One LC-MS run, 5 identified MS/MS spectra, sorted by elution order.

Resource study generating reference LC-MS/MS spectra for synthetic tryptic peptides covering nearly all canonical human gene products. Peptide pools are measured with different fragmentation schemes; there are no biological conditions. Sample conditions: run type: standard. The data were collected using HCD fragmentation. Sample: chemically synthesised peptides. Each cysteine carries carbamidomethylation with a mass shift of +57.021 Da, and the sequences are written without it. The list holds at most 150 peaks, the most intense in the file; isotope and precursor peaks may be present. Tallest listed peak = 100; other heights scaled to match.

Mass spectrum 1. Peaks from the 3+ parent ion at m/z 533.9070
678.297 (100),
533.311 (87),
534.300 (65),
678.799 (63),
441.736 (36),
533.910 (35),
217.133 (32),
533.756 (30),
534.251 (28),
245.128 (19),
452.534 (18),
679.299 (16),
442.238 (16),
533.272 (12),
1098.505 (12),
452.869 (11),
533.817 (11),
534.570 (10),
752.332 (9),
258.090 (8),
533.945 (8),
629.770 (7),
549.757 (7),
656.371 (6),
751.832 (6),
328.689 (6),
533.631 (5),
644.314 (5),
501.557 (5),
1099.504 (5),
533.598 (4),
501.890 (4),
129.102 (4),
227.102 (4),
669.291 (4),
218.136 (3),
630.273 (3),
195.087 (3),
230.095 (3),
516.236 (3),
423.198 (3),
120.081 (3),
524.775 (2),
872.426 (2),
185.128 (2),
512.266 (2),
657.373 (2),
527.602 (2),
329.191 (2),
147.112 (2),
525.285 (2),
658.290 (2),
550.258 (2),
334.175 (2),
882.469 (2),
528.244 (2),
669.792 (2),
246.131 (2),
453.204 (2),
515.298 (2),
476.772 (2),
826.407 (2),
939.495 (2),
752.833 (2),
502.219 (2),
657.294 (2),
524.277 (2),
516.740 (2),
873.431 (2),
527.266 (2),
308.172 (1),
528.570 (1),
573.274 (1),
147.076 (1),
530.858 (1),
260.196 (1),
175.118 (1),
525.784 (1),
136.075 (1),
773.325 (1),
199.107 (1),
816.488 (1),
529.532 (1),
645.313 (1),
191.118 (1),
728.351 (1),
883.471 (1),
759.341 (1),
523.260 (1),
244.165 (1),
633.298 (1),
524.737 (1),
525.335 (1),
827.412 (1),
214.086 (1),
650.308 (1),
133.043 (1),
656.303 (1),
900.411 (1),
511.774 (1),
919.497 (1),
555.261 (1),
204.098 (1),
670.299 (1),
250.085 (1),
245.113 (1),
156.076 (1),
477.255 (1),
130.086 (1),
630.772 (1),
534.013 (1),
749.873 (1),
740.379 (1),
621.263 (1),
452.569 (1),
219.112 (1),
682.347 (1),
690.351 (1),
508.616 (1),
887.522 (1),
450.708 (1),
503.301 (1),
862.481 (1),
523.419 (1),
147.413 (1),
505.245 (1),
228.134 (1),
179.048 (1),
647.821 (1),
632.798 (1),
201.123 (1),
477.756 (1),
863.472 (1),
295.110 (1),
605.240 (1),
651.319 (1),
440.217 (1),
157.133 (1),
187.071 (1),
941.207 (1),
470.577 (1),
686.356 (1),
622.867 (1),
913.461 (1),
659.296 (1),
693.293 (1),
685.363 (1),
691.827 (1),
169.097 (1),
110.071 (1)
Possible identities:
1) PFPCPTCGKCFTK (probable)
Mods: only the fixed ones
Backbone bonds with an ion: 8 of 12
Neutral mass: 1598.699 Da
Ion assignments:
147.112  y1
555.261  y4
740.379  y6
900.411  y7
450.708  y7²⁺
1098.505  y9
549.757  y9²⁺
629.770  y10²⁺
678.297  y11²⁺
452.534  y11³⁺
751.832  y12²⁺
501.557  y12³⁺
245.128  b2
129.102  y1-H2O
130.086  y1-NH3
621.263  y10-NH3²⁺
669.291  y11-H2O²⁺
217.133  a2
533.910  p³⁺
199.107  PT internal
230.095  PC-CO internal
258.090  PC internal
120.081  imm(F)
133.043  imm(C(cam))
218.136  a2+i
246.131  b2+i
452.869  y11³⁺+i
453.204  y11³⁺+2i
501.890  y12³⁺+i
502.219  y12³⁺+2i
550.258  y9²⁺+i
630.273  y10²⁺+i
630.772  y10²⁺+2i
669.792  y11-H2O²⁺+i
670.299  y11-H2O²⁺+2i
678.799  y11²⁺+i
679.299  y11²⁺+2i
752.332  y12²⁺+i
752.833  y12²⁺+2i
1099.504  y9+i

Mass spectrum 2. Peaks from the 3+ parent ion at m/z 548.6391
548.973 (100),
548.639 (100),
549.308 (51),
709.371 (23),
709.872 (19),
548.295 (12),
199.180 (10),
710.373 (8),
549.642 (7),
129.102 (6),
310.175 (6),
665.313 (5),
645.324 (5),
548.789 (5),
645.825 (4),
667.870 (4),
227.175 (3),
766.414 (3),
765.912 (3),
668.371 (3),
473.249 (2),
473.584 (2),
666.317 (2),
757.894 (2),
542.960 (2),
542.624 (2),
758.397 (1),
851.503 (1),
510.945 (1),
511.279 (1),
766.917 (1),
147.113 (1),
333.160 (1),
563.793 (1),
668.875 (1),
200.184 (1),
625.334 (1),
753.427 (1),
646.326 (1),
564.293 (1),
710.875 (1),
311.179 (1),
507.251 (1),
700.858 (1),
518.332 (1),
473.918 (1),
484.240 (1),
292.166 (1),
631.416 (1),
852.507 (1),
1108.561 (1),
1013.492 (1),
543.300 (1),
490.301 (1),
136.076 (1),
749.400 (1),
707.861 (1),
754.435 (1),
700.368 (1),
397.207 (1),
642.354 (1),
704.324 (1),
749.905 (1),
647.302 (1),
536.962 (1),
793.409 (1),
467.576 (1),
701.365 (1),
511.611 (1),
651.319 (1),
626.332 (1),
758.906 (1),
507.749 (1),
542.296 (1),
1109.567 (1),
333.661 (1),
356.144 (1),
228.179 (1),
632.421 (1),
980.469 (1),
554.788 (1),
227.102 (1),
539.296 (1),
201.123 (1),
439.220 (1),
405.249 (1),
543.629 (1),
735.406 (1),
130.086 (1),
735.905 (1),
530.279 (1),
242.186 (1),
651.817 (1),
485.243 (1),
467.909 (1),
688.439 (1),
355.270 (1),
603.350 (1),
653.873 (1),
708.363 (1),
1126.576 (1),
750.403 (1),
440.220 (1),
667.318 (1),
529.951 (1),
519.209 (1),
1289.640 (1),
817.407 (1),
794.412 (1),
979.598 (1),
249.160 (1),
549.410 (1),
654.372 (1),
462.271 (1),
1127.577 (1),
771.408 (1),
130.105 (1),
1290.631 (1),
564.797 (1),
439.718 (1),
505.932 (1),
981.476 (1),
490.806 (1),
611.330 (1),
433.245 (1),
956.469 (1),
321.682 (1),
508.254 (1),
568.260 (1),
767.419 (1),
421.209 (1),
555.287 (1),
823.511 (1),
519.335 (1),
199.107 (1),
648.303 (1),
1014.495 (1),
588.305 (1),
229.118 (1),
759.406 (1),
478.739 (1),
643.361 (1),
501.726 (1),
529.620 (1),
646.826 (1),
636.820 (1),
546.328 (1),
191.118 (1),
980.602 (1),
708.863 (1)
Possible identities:
1) LIKYIGYKPEEYK (confident)
Mods: none
Backbone bonds with an ion: 12 of 12
Neutral mass: 1642.895 Da
Ion assignments:
147.113  y1
310.175  y2
439.220  y3
568.260  y4
665.313  y5
333.160  y5²⁺
793.409  y6
397.207  y6²⁺
956.469  y7
478.739  y7²⁺
1013.492  y8
507.251  y8²⁺
1126.576  y9
563.793  y9²⁺
1289.640  y10
645.324  y10²⁺
709.371  y11²⁺
473.249  y11³⁺
765.912  y12²⁺
510.945  y12³⁺
227.175  b2
355.270  b3
518.332  b4
631.416  b5
688.439  b6
851.503  b7
979.598  b8
490.301  b8²⁺
603.350  b10²⁺
667.870  b11²⁺
749.400  b12²⁺
129.102  y1-H2O
130.086  y1-NH3
292.166  y2-H2O
421.209  y3-H2O
647.302  y5-H2O
1108.561  y9-H2O
554.788  y9-H2O²⁺
700.368  y11-H2O²⁺
700.858  y11-NH3²⁺
199.180  a2
823.511  a7
548.639  p³⁺
199.107  PE-CO internal
227.102  PE internal
242.186  IK internal
356.144  PEE internal
405.249  IKY internal
462.271  KYIG internal
484.240  KPEE internal
519.209  PEEY internal
136.076  imm(Y)
130.105  y1-H2O+i
200.184  a2+i
228.179  b2+i
311.179  y2+i
333.661  y5²⁺+i
473.584  y11³⁺+i
473.918  y11³⁺+2i
485.243  KPEE internal+i
490.806  b8²⁺+i
507.749  y8²⁺+i
508.254  y8²⁺+2i
511.279  y12³⁺+i
511.611  y12³⁺+2i
519.335  b4+i
548.973  p³⁺+i
549.308  p³⁺+2i
549.642  p³⁺+3i
555.287  y9-H2O²⁺+i
564.293  y9²⁺+i
564.797  y9²⁺+2i
632.421  b5+i
645.825  y10²⁺+i
646.326  y10²⁺+2i
646.826  y10²⁺+3i
648.303  y5-H2O+i
666.317  y5+i
667.318  y5+2i
668.371  b11²⁺+i
668.875  b11²⁺+2i
701.365  y11-NH3²⁺+i
709.872  y11²⁺+i
710.373  y11²⁺+2i
710.875  y11²⁺+3i
749.905  b12²⁺+i
750.403  b12²⁺+2i
766.414  y12²⁺+i
766.917  y12²⁺+2i
767.419  y12²⁺+3i
794.412  y6+i
852.507  b7+i
980.602  b8+i
1014.495  y8+i
1109.567  y9-H2O+i
1127.577  y9+i

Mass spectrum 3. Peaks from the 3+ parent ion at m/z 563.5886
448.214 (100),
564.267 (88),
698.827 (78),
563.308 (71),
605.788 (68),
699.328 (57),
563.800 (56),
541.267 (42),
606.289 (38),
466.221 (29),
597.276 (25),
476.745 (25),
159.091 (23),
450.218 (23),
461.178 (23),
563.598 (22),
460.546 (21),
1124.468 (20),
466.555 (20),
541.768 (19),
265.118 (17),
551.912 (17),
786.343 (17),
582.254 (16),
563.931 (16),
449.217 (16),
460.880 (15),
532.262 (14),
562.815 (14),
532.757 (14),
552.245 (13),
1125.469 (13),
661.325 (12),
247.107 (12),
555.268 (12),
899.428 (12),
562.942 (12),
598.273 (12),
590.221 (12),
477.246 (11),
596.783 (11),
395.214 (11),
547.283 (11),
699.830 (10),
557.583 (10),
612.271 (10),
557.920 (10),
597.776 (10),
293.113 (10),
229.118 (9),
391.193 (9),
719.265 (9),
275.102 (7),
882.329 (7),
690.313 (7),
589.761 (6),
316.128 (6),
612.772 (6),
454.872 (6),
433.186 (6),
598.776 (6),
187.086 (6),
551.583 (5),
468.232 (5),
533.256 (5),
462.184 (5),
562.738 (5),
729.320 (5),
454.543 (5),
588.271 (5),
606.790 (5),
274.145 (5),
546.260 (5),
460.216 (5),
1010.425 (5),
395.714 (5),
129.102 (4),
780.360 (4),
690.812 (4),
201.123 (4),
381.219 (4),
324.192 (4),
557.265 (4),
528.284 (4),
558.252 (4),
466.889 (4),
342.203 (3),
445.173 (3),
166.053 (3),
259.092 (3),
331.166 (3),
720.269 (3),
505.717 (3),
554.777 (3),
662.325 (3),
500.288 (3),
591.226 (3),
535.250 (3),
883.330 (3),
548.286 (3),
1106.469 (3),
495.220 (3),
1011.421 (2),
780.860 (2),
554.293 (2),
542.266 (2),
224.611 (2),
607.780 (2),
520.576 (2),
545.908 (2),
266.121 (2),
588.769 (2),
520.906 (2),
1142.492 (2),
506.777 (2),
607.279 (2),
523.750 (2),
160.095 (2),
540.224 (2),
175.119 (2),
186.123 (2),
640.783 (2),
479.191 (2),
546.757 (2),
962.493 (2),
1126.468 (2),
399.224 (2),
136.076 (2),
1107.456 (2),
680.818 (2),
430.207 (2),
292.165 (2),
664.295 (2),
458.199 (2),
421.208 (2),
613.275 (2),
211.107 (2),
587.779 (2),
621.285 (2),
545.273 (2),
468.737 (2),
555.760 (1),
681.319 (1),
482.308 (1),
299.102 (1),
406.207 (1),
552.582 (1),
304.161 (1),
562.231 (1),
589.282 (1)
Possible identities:
1) EYWEEYKNVGSER (confident)
Mods: none
Backbone bonds with an ion: 12 of 12
Neutral mass: 1687.744 Da
Ion assignments:
175.119  y1
304.161  y2
391.193  y3
448.214  y4
224.611  y4²⁺
547.283  y5
274.145  y5²⁺
661.325  y6
331.166  y6²⁺
395.214  y7²⁺
476.745  y8²⁺
541.267  y9²⁺
605.788  y10²⁺
698.827  y11²⁺
466.221  y11³⁺
780.360  y12²⁺
520.576  y12³⁺
293.113  b2
479.191  b3
430.207  y4-H2O
468.232  y8-NH3²⁺
532.262  y9-H2O²⁺
532.757  y9-NH3²⁺
596.783  y10-H2O²⁺
597.276  y10-NH3²⁺
690.313  y11-NH3²⁺
275.102  b2-H2O
461.178  b3-H2O
590.221  b4-H2O
719.265  b5-H2O
882.329  b6-H2O
1010.425  b7-H2O
505.717  b7-H2O²⁺
1124.468  b8-H2O
612.271  b9-H2O²⁺
640.783  b10-H2O²⁺
265.118  a2
557.583  p-H2O³⁺
259.092  EE internal
292.165  YK internal
316.128  WE internal
406.207  YKN internal
421.208  EYK internal
445.173  WEE internal
535.250  EYKN internal
136.076  imm(Y)
159.091  imm(W)
160.095  imm(W)+i
266.121  a2+i
395.714  y7²⁺+i
449.217  y4+i
462.184  b3-H2O+i
466.555  y11³⁺+i
466.889  y11³⁺+2i
468.737  y8-NH3²⁺+i
477.246  y8²⁺+i
520.906  y12³⁺+i
533.256  y9-NH3²⁺+i
541.768  y9²⁺+i
542.266  y9²⁺+2i
548.286  y5+i
557.920  p-H2O³⁺+i
558.252  p-H2O³⁺+2i
591.226  b4-H2O+i
597.776  y10-NH3²⁺+i
598.273  y10-NH3²⁺+2i
598.776  y10-NH3²⁺+3i
606.289  y10²⁺+i
606.790  y10²⁺+2i
612.772  b9-H2O²⁺+i
613.275  b9-H2O²⁺+2i
662.325  y6+i
690.812  y11-NH3²⁺+i
699.328  y11²⁺+i
699.830  y11²⁺+2i
720.269  b5-H2O+i
780.860  y12²⁺+i
883.330  b6-H2O+i
1011.421  b7-H2O+i
1125.469  b8-H2O+i
1126.468  b8-H2O+2i

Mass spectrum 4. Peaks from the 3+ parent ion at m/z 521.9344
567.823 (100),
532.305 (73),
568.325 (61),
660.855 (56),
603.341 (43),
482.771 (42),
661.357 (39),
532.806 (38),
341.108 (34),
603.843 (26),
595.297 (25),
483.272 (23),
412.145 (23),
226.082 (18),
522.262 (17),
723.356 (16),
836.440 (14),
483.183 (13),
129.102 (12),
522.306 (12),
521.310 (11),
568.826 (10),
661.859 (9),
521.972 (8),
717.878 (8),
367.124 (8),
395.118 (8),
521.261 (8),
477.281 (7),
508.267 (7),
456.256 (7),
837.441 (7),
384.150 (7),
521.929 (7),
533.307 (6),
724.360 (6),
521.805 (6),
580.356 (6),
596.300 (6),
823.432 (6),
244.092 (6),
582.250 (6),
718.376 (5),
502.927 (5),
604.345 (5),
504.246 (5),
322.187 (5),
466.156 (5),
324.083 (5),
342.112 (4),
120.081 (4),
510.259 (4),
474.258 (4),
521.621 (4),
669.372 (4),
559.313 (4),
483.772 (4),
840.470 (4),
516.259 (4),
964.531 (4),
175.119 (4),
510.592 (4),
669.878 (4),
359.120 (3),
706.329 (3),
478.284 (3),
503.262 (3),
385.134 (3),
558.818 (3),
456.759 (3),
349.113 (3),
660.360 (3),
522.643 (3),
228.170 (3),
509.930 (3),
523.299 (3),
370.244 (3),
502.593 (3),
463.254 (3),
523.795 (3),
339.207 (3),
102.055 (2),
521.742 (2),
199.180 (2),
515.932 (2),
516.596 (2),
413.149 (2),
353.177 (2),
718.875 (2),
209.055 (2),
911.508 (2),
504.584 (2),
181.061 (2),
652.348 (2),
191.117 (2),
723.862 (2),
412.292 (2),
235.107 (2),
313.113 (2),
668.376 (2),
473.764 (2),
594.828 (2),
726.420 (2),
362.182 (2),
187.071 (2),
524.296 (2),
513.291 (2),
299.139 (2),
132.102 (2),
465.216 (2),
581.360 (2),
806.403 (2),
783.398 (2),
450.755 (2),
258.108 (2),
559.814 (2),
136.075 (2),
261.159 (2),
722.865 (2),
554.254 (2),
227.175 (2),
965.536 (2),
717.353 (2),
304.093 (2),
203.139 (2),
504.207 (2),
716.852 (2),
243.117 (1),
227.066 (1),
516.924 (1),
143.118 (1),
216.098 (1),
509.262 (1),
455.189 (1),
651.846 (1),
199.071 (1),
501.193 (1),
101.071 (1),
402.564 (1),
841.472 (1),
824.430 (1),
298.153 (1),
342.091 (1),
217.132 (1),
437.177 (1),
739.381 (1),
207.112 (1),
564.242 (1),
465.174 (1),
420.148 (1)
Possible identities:
1) ENDAAVKIQSWFR (confident)
Mods: none
Backbone bonds with an ion: 12 of 12
Neutral mass: 1562.781 Da
Ion assignments:
175.119  y1
322.187  y2
508.267  y3
595.297  y4
298.153  y4²⁺
723.356  y5
362.182  y5²⁺
836.440  y6
964.531  y7
482.771  y7²⁺
532.305  y8²⁺
567.823  y9²⁺
603.341  y10²⁺
402.564  y10³⁺
660.855  y11²⁺
717.878  y12²⁺
244.092  b2
359.120  b3
501.193  b5
706.329  y5-NH3
353.177  y5-H2O²⁺
473.764  y7-H2O²⁺
474.258  y7-NH3²⁺
558.818  y9-H2O²⁺
559.313  y9-NH3²⁺
594.828  y10-NH3²⁺
651.846  y11-H2O²⁺
652.348  y11-NH3²⁺
226.082  b2-H2O
227.066  b2-NH3
341.108  b3-H2O
342.091  b3-NH3
412.145  b4-H2O
483.183  b5-H2O
582.250  b6-H2O
823.432  b8-H2O
102.055  a1
216.098  a2
515.932  p-H2O³⁺
516.259  p-NH3³⁺
187.071  DA internal
228.170  VK internal
258.108  DAA internal
370.244  KIQ internal
412.292  AVKI internal
101.071  imm(Q)
120.081  imm(F)
342.112  b3-H2O+i
413.149  b4-H2O+i
483.272  y7²⁺+i
483.772  y7²⁺+2i
516.596  p-NH3³⁺+i
532.806  y8²⁺+i
533.307  y8²⁺+2i
559.814  y9-NH3²⁺+i
568.325  y9²⁺+i
568.826  y9²⁺+2i
596.300  y4+i
603.843  y10²⁺+i
604.345  y10²⁺+2i
661.357  y11²⁺+i
661.859  y11²⁺+2i
718.376  y12²⁺+i
718.875  y12²⁺+2i
724.360  y5+i
824.430  b8-H2O+i
837.441  y6+i
965.536  y7+i

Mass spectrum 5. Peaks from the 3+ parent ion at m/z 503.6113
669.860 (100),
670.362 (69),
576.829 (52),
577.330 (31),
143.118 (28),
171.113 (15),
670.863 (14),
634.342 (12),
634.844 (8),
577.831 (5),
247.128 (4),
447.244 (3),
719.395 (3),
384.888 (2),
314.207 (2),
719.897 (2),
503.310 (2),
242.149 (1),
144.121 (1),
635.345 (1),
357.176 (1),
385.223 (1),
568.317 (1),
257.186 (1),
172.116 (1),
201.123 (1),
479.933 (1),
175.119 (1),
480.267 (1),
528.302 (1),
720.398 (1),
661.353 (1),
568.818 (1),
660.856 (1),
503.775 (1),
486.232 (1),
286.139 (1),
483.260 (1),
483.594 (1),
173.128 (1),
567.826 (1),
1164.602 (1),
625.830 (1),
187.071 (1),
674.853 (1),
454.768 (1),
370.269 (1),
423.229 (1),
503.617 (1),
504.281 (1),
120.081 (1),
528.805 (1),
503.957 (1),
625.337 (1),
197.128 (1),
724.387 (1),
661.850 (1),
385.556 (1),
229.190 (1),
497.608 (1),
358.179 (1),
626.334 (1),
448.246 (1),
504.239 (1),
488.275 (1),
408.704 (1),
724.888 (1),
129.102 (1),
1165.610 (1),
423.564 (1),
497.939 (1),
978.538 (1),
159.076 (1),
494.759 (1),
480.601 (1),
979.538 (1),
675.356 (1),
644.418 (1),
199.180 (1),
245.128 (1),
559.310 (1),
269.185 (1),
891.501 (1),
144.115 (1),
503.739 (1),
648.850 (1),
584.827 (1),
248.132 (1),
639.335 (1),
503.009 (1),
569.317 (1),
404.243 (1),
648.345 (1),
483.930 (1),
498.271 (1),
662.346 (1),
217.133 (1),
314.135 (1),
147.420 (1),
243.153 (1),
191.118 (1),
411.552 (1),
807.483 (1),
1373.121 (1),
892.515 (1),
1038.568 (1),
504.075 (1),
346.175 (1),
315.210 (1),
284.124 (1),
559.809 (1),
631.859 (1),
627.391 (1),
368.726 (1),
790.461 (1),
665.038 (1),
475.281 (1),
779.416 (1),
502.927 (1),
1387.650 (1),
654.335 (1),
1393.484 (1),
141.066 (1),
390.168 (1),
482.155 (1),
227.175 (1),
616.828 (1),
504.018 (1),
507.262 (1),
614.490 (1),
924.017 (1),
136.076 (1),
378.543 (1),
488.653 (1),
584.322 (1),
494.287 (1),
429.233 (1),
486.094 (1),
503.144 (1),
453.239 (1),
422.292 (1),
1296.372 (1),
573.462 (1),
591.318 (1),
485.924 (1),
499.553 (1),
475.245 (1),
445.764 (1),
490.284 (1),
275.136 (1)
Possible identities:
1) AVADPFTYSLLRR (probable)
Mods: none
Backbone bonds with an ion: 9 of 12
Neutral mass: 1507.812 Da
Ion assignments:
175.119  y1
644.418  y5
807.483  y6
404.243  y6²⁺
454.768  y7²⁺
528.302  y8²⁺
576.829  y9²⁺
634.342  y10²⁺
423.229  y10³⁺
669.860  y11²⁺
719.395  y12²⁺
479.933  y12³⁺
171.113  b2
242.149  b3
357.176  b4
627.391  y5-NH3
790.461  y6-NH3
891.501  y7-NH3
445.764  y7-H2O²⁺
1038.568  y8-NH3
567.826  y9-H2O²⁺
568.317  y9-NH3²⁺
625.337  y10-H2O²⁺
625.830  y10-NH3²⁺
660.856  y11-H2O²⁺
661.353  y11-NH3²⁺
143.118  a2
497.608  p-H2O³⁺
159.076  AD-CO internal
173.128  SL-CO internal
187.071  AD internal
199.180  LL-CO internal
201.123  SL internal
217.133  PF-CO internal
227.175  LL internal
245.128  PF internal
284.124  ADP internal
286.139  VAD internal
314.207  SLL internal
346.175  PFT internal
120.081  imm(F)
136.076  imm(Y)
144.121  a2+i
172.116  b2+i
243.153  b3+i
315.210  SLL internal+i
358.179  b4+i
423.564  y10³⁺+i
480.267  y12³⁺+i
480.601  y12³⁺+2i
497.939  p-H2O³⁺+i
498.271  p-H2O³⁺+2i
528.805  y8²⁺+i
568.818  y9-NH3²⁺+i
569.317  y9-NH3²⁺+2i
577.330  y9²⁺+i
577.831  y9²⁺+2i
626.334  y10-NH3²⁺+i
634.844  y10²⁺+i
635.345  y10²⁺+2i
661.850  y11-NH3²⁺+i
662.346  y11-NH3²⁺+2i
670.362  y11²⁺+i
670.863  y11²⁺+2i
719.897  y12²⁺+i
720.398  y12²⁺+2i